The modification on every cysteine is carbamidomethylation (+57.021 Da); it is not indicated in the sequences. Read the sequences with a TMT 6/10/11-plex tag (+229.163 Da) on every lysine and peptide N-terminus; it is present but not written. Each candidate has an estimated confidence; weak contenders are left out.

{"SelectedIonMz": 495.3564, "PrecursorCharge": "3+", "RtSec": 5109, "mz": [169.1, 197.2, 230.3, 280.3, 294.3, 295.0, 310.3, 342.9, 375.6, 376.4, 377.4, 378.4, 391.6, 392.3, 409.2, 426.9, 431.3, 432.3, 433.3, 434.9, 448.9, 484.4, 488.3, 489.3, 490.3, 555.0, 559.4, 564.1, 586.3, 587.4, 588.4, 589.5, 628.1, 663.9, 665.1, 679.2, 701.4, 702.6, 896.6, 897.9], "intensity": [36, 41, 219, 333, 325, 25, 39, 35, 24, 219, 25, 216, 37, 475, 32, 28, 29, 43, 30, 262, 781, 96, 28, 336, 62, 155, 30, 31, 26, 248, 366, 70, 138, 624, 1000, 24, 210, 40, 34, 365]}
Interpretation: KPVIVLK
Match probability: 0.99
Modified residues: only the fixed ones
Mass error: +0.2 ppm
Cleavages seen: 5 of 6
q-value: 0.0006
From protein: Acetyl-CoA synthetase (PAPYR_1269, A0ABQ8UX06)
Precursor neutral mass: 1483.047 Da
Residues the ladder does not order: P2-V3
Explained peaks: 294.3 b_1^2 | 376.4 y_1 | 377.4 y_1 iso1 | 392.3 b_3^2 | 448.9 b_4^2 | 489.3 y_2 | 490.3 y_2 iso1 | 555.0 b_6^2 | 559.4 a_1 | 587.4 b_1 | 588.4 y_3 | 589.5 y_3 iso1 | 701.4 y_4 | 702.6 y_4 iso1 | 896.6 b_4

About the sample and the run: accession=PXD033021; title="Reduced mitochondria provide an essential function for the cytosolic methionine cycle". The sample is from Paratrimastix pyriformis. Sample details: material: cells; tmt channels: differential centrifugation subcellular fractions (LOPIT). Proteins were subjected to digestion with trypsin. Instrument: Orbitrap Fusion (fragmentation by CID). Fragment tolerance: 0.5 m/z.